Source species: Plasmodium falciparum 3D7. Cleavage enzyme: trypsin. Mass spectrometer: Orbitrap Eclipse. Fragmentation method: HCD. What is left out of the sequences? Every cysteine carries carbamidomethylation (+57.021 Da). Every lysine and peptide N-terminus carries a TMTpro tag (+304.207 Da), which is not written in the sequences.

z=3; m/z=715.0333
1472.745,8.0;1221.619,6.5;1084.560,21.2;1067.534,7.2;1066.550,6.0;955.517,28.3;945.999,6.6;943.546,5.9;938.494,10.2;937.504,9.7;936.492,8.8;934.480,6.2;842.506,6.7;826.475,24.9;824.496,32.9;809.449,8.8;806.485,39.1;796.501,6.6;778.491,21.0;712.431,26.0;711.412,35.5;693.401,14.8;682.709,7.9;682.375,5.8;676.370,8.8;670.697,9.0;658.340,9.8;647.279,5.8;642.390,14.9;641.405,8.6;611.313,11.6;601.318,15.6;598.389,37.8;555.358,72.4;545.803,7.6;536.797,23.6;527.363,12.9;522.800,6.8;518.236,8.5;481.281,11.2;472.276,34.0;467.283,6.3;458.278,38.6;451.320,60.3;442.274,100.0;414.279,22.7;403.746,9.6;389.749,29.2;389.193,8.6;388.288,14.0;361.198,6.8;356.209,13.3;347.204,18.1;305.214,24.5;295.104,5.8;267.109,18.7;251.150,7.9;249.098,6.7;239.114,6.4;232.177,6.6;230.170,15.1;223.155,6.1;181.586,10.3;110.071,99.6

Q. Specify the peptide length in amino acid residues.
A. Its length is 12 residues.

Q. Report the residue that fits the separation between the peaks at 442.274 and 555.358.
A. Peak-to-peak difference 113.084; matches leucine or isoleucine (L/I), residue mass 113.084.

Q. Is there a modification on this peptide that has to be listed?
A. Yes (phosphorylation on S4).

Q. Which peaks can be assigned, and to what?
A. y1 +K at 451.32 | y2 +F at 598.39 | y3 +N at 712.43 | y4 +N at 826.48 | y5 +E at 955.52 | y6 +E at 1084.56 | y7 +H at 1221.62 | y7 2+ at 611.31 | b1 +H at 442.27 | b2 +I at 555.36 | b3 +S at 642.39 | y4-NH3 at 809.45 | y5-H2O at 937.50 | y5-NH3 at 938.49 | y6-H2O at 1066.55 | y6-NH3 at 1067.53 | b4-H3PO4 at 711.41 | b4-H3PO4 2+ at 356.21 | b5-H3PO4 at 824.50 | b6-H3PO4 2+ at 481.28 | b7-H3PO4 2+ at 545.80 | a1 at 414.28 | a2 at 527.36 | parent-H3PO4 3+ at 682.38 | int. IH-CO at 223.16 | int. HE-CO at 239.11 | int. HE-H2O at 249.10 | int. IH at 251.15 | int. HE at 267.11 | immonium H at 110.07 | intact tag at 305.21 | parent-H3PO4 3+ 13C at 682.71

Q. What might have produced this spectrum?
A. HISS[Phospho]IHEENNFK (confidence 95%)